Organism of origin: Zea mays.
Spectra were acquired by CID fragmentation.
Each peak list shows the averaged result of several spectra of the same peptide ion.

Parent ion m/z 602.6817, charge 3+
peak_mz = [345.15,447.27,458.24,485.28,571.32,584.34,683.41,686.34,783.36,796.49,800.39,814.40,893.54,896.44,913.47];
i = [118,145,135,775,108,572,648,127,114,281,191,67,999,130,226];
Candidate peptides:
1. VNMILDNLPLVVPVNR (0.99)
PTMs: none
Formula: C81H140N22O22S
Calculated mass: 1805.0233 Da
Stretches of unproven order: V1-M3, P13-R16
Peak annotations:
485.28  y4
584.34  y5
683.41  y6
796.49  y7
893.54  y8
447.27  y8^2+
345.15  b3
458.24  b4
571.32  b5
686.34  b6
800.39  b7
913.47  b8
783.36  b7-17
896.44  b8-17